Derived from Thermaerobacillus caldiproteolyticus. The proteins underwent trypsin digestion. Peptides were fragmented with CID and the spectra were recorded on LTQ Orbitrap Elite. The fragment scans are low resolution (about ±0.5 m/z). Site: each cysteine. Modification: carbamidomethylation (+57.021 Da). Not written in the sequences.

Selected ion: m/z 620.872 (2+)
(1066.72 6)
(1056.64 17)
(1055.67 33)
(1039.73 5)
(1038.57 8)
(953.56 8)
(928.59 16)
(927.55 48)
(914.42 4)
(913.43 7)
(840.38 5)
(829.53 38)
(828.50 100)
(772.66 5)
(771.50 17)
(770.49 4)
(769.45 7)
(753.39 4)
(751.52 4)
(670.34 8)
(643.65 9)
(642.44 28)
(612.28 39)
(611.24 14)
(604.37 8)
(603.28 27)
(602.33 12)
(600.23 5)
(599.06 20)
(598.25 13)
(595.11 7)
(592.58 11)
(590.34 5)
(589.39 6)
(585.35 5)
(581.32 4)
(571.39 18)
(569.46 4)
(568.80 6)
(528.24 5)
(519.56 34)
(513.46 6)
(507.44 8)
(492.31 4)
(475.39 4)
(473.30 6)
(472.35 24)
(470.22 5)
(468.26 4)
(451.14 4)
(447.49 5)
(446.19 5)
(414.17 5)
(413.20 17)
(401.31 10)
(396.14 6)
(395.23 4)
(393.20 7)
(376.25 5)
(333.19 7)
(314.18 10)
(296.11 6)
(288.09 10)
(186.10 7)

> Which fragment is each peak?
ion	m/z
b2	186.10
y2	288.09
b3-H2O	296.11
b3	314.18
b4-H2O	395.23
b4-NH3	396.14
y3	401.31
b4	413.20
b4 iso1	414.17
b5	470.22
y4	472.35
y4 iso1	473.30
y10-H2O++	519.56
y5	571.39
b6-H2O	581.32
y11++	592.58
precursor-H2O++	612.28
y6	642.44
b7	670.34
y7-H2O	753.39
b8	769.45
b8 iso1	770.49
y7	771.50
y7 iso1	772.66
y8	828.50
y8 iso1	829.53
b9	840.38
y9	927.55
y9 iso1	928.59
b10	953.56
y10	1055.67
y10 iso1	1056.64
b11	1066.72

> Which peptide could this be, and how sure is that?
GKQVGEAVAILR
Match probability: 0.99

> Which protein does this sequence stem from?
Large ribosomal subunit protein uL22 (rplV, A0A7W0C041), residues 26 to 37.

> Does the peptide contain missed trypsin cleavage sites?
Total missed: 1 (after K2).